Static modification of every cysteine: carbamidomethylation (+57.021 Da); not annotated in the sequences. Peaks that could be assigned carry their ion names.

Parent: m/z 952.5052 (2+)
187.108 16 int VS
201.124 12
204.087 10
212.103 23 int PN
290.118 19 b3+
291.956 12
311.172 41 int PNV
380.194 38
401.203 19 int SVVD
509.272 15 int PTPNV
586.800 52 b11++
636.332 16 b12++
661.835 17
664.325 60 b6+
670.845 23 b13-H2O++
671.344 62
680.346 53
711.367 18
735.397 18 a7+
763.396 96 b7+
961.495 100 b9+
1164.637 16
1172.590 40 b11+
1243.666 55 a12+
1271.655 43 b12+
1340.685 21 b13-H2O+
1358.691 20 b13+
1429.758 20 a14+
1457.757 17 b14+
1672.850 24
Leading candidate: TGMAFRVPTPNVSVVDLT
Certainty: 90%
Alternative assignments: nothing close
Mods: none | Elemental formula: C84H138N22O26S | Monoisotopic mass: 1902.9873 Da | Share of listed intensity explained: 73% | Backbone bonds with an ion: 8 of 17 | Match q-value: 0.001 | Order not fixed by the main ion series: T1-M3, A4-R6, P8-T9, P10-N11, V15-T18

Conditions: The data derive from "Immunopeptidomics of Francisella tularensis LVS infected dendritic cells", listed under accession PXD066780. The analysis was done without digesting the sample with a protease. MS instrument: Q Exactive.